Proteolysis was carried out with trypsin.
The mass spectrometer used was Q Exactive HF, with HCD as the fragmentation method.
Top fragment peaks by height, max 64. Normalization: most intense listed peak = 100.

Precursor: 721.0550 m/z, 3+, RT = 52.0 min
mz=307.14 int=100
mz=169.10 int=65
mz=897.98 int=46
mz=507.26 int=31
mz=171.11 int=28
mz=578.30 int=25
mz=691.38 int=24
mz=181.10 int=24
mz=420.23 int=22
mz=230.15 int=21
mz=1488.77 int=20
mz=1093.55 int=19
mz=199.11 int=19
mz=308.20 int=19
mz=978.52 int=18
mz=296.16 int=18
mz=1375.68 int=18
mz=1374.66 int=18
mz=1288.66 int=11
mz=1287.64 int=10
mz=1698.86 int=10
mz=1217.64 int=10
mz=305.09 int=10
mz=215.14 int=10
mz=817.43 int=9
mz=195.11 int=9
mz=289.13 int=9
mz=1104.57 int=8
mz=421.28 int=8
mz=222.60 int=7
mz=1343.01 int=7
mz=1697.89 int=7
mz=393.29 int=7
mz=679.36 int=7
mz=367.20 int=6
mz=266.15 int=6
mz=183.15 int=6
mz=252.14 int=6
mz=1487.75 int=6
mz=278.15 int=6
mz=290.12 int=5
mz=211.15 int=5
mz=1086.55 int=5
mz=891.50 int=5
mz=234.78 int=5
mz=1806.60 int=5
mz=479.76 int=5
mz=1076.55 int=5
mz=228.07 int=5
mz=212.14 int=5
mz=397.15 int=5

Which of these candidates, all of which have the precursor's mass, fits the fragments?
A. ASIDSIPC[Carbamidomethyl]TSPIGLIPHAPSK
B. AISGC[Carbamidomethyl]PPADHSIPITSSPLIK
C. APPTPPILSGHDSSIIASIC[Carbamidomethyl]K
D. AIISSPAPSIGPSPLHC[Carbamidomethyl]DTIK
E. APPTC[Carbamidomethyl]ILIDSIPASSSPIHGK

The answer is C. How many b and y ions match? 0 for A, 0 for B, 16 for C, 0 for D and 4 for E.

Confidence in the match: 90%
Peak annotations: y(2) +C[Carbamidomethyl]K (307.14) | y(3) +I (420.23) | y(4) +S (507.26) | y(5) +A (578.30) | y(6) +I (691.38) | y(8) +SI (891.50) | y(9) +S (978.52) | y(10) +D (1093.55) | y(12) +GH (1287.64) | y(13) +S (1374.66) | y(14) +L (1487.75) | y(16) +PI (1697.89) | y(17)²⁺ +P (897.98) | b(2) +AP (169.10) | b(3) +P (266.15) | b(4) +T (367.20) | y(2)-H2O (289.13) | y(2)-NH3 (290.12) | y(10)-NH3 (1076.55) | int PT-CO (171.11) | int PT-H2O (181.10) | int PI-CO (183.15) | int PP (195.11) | int PT (199.11) | int PI (211.15) | int PPT-H2O (278.15) | int PPT (296.16) | int PPI (308.20) | int PPIL (421.28)